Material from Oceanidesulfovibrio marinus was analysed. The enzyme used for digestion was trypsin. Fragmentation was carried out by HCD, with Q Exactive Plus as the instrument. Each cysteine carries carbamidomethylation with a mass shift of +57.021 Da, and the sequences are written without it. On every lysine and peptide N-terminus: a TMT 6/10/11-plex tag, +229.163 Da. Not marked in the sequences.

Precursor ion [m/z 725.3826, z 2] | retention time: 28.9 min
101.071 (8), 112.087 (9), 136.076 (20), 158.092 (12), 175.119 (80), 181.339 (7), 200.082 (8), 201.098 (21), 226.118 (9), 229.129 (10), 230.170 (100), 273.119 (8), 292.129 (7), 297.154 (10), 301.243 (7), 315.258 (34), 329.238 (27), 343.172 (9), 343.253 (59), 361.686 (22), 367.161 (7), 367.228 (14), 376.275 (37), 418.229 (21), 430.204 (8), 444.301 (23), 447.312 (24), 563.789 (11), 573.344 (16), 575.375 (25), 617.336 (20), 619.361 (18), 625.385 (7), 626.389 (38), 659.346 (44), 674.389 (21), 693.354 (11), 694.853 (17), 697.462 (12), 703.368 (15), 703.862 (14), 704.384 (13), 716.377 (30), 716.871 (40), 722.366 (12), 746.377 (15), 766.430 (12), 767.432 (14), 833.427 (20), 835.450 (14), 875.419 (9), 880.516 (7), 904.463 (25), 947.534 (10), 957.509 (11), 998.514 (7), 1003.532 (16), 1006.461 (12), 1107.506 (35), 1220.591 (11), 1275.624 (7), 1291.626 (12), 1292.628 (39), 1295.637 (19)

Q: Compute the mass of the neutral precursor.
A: 1448.751 Da. Working: subtract the proton mass 1.00728 from the m/z, then multiply by 2.

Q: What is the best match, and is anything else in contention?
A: LTMEEAVSNAR
Assignment confidence: firm, 99%
Not ruled out: -

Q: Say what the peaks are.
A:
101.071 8 ?
112.087 9 imm(R-NH3)
136.076 20 ?
158.092 12 y1-NH3
175.119 80 y1
181.339 7 ?
200.082 8 ?
201.098 21 ?
226.118 9 ?
229.129 10 y2-NH3
230.170 100 tag ion
273.119 8 internal-SNA
292.129 7 ?
297.154 10 ?
301.243 7 ?
315.258 34 a1
329.238 27 ?
343.172 9 y3-NH3
343.253 59 b1
361.686 22 ?
367.161 7 ?
367.228 14 ?
376.275 37 ?
418.229 21 ?
430.204 8 y4-NH3
444.301 23 b2
447.312 24 ?
563.789 11 ?
573.344 16 ?
575.375 25 ?
617.336 20 y6
619.361 18 ?
625.385 7 ?
626.389 38 ?
659.346 44 ?
674.389 21 ?
693.354 11 ?
694.853 17 ?
697.462 12 ?
703.368 15 ?
703.862 14 ?
704.384 13 b4
716.377 30 prec-H2O^2
716.871 40 prec-NH3^2
722.366 12 ?
746.377 15 y7
766.430 12 ?
767.432 14 ?
833.427 20 b5
835.450 14 ?
875.419 9 y8
880.516 7 ?
904.463 25 b6
947.534 10 ?
957.509 11 ?
998.514 7 ?
1003.532 16 b7
1006.461 12 y9
1107.506 35 y10
1220.591 11 ?
1275.624 7 ?
1291.626 12 ?
1292.628 39 ?
1295.637 19 ?

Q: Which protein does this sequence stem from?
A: SGNH hydrolase-type esterase domain-containing protein (E8L03_08390, A0ABX6NFY7), residues 92 to 102 (shared; other genes: 1).

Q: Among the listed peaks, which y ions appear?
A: y1, y6, y7, y8, y9 and y10.